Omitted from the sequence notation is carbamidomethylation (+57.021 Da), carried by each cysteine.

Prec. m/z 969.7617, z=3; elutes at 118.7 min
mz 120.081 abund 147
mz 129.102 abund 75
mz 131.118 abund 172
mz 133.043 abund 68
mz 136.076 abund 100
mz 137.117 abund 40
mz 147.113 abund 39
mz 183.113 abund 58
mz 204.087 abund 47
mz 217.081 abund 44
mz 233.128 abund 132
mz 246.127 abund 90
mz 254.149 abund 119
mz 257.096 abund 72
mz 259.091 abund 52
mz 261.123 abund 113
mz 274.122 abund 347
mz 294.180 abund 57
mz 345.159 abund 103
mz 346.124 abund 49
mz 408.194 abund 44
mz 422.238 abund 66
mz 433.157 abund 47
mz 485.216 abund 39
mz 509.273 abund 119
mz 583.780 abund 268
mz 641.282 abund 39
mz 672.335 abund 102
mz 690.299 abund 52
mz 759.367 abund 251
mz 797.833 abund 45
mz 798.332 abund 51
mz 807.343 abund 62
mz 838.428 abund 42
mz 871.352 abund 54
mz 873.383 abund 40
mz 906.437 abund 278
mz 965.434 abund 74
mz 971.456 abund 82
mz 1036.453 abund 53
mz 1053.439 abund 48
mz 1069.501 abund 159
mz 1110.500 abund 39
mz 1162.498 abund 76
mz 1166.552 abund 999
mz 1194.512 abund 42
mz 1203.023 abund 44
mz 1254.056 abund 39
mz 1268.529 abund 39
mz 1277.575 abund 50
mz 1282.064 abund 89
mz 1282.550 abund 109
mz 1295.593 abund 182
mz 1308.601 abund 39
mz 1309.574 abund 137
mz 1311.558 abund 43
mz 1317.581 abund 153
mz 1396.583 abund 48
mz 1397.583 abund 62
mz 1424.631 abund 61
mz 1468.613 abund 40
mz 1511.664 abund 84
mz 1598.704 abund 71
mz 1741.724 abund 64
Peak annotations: imm. F = 120.081; y1-H2O = 129.102; imm. C(cam) = 133.043; imm. Y = 136.076; y1 = 147.113; y3 2+ = 183.113; int SQ(+0.98) = 217.081; int PY-CO = 233.128; a2 = 246.127; int Q(+0.98)E = 259.091; int PY = 261.123; b2 = 274.122; y2 = 294.180; b3 = 345.159; int SQ(+0.98)E = 346.124; int PYF = 408.194; y4 = 422.238; int SSQ(+0.98)E = 433.157; b5-H2O = 485.216; y5 = 509.273; y10 2+ = 583.780; y6 = 672.335; b13-NH3 2+ = 690.299; y7 = 759.367; b15-H2O 2+ = 797.833; b15-NH3 2+ = 798.332; b16 2+ = 871.352; y15 2+ = 873.383; y8 = 906.437; y9 = 1069.501; b11 = 1162.498; y10 = 1166.552; y21-NH3 2+ = 1194.512; y21 2+ = 1203.023; y11-H2O = 1277.575; y23 2+ = 1282.064; y11 = 1295.593; b12 = 1309.574; y24 2+ = 1317.581; b13 = 1396.583; y25 2+ = 1397.583; y12 = 1424.631; y13 = 1511.664; y14 = 1598.704; b16 = 1741.724
Ranking:
1) LCAGTGENKCAFSSQ(+0.98)EPYFSYSGAFK, 0.99
Calculated mass: 2906.2527 Da | Stretches of unproven order: G4-T5, G6-A11

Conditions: Material from Homo sapiens was analysed. Recorded for this sample: material: prostate tissue, FFPE radical prostatectomy; extract: whole cell protein extract, FASP digest; method: super-SILAC spike-in, SAX fractionation, Q Exactive. Enzyme used for proteolysis: trypsin. Precursor fragmentation: HCD.